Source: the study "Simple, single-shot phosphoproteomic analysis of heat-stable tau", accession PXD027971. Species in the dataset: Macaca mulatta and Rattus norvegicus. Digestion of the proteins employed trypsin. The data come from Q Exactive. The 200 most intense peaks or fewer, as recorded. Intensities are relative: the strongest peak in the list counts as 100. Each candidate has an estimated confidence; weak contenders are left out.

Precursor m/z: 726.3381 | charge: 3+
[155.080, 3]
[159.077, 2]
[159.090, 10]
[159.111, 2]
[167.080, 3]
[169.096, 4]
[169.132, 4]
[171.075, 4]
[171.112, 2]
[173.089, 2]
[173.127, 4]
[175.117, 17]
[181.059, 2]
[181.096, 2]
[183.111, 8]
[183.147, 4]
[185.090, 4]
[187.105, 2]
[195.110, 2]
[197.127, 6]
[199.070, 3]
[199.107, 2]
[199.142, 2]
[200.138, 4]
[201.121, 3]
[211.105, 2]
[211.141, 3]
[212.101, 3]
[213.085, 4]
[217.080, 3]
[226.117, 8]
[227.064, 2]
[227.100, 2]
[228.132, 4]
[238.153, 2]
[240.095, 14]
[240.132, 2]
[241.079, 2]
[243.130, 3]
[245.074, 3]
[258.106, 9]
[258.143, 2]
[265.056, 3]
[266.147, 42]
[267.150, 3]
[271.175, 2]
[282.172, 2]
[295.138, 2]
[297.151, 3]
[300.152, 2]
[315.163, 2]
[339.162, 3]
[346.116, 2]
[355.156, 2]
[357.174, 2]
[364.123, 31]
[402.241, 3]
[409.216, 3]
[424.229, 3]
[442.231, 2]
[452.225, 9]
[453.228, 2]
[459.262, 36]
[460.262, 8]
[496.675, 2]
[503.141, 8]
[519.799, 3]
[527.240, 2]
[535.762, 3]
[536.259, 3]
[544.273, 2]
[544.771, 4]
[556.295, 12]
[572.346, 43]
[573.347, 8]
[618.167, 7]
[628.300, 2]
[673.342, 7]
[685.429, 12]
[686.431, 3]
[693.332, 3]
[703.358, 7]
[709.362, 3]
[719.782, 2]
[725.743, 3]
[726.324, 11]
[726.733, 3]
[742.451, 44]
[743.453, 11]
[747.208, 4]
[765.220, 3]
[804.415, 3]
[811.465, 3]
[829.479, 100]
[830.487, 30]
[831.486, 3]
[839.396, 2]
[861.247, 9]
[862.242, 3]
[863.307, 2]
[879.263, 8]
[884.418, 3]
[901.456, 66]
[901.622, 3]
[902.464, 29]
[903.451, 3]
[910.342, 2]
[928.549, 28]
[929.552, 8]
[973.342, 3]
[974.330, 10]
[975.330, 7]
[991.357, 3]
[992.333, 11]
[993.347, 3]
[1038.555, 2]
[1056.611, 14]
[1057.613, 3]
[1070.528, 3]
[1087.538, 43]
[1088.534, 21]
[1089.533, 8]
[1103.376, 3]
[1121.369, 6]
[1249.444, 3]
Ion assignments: y1 +R = 175.117, y3 +NL = 402.241, y4 +G = 459.262, y5 +I = 572.346, y6 +I = 685.429, y7 +G = 742.451, y8 +S = 829.479, y9 +V = 928.549, y10 +Q = 1056.611, b2 +EN(deam) = 245.074, b6 = 765.220, b7 +N = 879.263, b8 +L = 992.333, b9 +E = 1121.369, b10 +Q = 1249.444, y2-NH3 = 271.175, y4-NH3 = 442.231, y8-H2O = 811.465, y10-H2O++ = 519.799, b2-H2O = 227.064, b4-H2O = 503.141, b5-H2O = 618.167, b6-H2O = 747.208, b7-H2O = 861.247, b8-H2O = 974.330, b9-H2O = 1103.376, a2 = 217.080, a3 = 346.116, int. VS-CO = 159.111, int. VS-H2O = 169.096, int. GI = 171.112, int. VS = 187.105, int. NL-CO = 200.138, int. NL = 228.132, int. EQ-H2O = 240.095, int. SGI-H2O = 240.132, int. LE = 243.130, int. EQ = 258.106, int. SGI = 258.143, int. QVS-H2O = 297.151, int. QVS = 315.163, int. ENL-H2O = 339.162, int. ENL = 357.174, y4 M+1 = 460.262, y5 M+1 = 573.347, y6 M+1 = 686.431, y7 M+1 = 743.453, y8 M+1 = 830.487, y8 M+2 = 831.486, y9 M+1 = 929.552, b8-H2O M+1 = 975.330, y10 M+1 = 1057.613
Candidate peptides:
  EN(deam)EM(ox)DENLEQVSGIIGNLR (98%)
Mods: deamidation on N2 and oxidation on M4 | Monoisotopic mass: 2175.9954 Da | Precursor error: -1.3 ppm | Matched intensity: 53% | Cleavages seen: 13 of 18 | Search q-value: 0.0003 | Precursor neutral mass: 2175.992 Da | Order not shown by the fragments: E1-N2, E3-E6, N17-L18